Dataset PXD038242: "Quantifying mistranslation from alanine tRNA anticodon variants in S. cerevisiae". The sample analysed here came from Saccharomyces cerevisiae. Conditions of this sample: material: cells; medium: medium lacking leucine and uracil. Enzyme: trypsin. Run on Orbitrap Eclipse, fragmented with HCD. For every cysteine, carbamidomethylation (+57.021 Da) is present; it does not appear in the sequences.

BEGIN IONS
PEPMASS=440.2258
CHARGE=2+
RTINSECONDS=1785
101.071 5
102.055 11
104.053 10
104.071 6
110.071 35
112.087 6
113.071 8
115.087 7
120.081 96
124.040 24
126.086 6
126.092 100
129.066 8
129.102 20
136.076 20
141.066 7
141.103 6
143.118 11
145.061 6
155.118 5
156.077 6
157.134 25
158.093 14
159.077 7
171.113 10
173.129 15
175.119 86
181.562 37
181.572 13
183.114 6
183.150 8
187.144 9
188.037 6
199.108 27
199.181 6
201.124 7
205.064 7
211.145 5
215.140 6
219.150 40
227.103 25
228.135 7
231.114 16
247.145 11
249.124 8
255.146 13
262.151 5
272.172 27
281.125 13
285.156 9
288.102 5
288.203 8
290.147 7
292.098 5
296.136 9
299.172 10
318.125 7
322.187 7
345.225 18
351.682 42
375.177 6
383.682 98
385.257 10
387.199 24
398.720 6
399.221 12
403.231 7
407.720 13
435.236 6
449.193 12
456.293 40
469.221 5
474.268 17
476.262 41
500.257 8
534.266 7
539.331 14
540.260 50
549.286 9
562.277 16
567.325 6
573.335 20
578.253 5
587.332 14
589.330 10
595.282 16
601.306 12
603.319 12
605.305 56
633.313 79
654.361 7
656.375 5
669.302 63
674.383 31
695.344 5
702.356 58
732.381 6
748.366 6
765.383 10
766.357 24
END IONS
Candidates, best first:
#1 IPEAM(ox)FR (high)
Formula: C39H62N10O11S | Theoretical neutral mass: 878.4320 Da | Error: +5.7 ppm | Share of listed intensity explained: 37% | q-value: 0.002
Peak labels: 175.119 is y1, 322.187 is y2, 469.221 is y3, 540.260 is y4, 669.302 is y5, 766.357 is y6, 383.682 is y6^2, 211.145 is b2, 158.093 is y1-NH3, 476.262 is y4-CH4SO, 605.305 is y5-CH4SO, 702.356 is y6-CH4SO, 351.682 is y6-CH4SO^2, 183.150 is a2, 102.055 is Imm-E, 104.053 is Imm-M, 112.087 is Imm-R-NH3, 120.081 is Imm-F